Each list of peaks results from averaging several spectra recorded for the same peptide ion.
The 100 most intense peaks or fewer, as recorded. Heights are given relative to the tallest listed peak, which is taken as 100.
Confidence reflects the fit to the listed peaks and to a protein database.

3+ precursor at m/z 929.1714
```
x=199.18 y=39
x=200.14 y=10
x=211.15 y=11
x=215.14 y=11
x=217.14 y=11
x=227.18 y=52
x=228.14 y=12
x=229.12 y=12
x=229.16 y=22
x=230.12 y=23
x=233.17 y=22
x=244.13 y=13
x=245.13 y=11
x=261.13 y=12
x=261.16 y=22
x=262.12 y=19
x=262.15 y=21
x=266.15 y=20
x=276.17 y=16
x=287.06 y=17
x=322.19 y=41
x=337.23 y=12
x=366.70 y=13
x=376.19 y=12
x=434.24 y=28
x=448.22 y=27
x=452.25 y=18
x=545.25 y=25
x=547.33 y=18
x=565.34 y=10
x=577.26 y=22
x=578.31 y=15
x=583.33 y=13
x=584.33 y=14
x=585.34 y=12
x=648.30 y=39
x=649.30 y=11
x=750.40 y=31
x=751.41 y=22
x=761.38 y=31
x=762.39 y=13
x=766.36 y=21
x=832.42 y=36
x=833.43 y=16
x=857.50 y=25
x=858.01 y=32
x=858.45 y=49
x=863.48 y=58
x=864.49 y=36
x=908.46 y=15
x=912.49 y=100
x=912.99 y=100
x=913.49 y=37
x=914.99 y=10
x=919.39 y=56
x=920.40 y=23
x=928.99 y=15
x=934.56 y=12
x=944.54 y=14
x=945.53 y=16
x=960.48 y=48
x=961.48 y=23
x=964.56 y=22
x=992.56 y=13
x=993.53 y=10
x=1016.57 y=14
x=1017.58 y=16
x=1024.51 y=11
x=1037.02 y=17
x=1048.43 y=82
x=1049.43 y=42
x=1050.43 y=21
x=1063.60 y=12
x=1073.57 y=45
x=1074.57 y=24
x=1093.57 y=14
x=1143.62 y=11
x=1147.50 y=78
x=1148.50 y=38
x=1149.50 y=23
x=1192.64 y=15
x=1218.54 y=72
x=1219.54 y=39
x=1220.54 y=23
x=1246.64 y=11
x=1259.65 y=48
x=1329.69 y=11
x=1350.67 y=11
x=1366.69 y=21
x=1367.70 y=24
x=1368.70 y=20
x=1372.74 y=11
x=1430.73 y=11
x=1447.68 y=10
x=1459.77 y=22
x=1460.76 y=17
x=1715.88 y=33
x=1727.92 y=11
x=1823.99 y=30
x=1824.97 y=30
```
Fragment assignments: 262.15 y2, 448.22 y4, 577.26 y5, 648.30 y6, 761.38 y7, 832.42 y8, 960.48 y9, 1073.57 y10, 1259.65 y11, 1372.74 y12, 1459.77 y13, 1823.99 y17, 912.49 y17²⁺, 578.31 b5, 750.40 b7, 863.48 b8, 366.70 b7-H2O²⁺, 944.54 b9-H2O, 945.53 b9-NH3, 266.15 internal PPA, 452.25 internal PPAVS, 565.34 internal PPAVSL, 649.30 y6+i, 751.41 b7+i, 762.39 y7+i, 833.43 y8+i, 864.49 b8+i, 912.99 y17²⁺+i, 913.49 y17²⁺+2i, 961.48 y9+i, 1074.57 y10+i, 1460.76 y13+i, 1824.97 y17+i
Assignment: HQVNVTALVPPAVSLWLQALAEGESR
Confidence: firm, 99%
Also possible: none found
Mods: none
Formula: C125H201N35O37
Cleavages seen: 15 of 25

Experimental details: Organism of origin: Escherichia coli. Fragmented using HCD.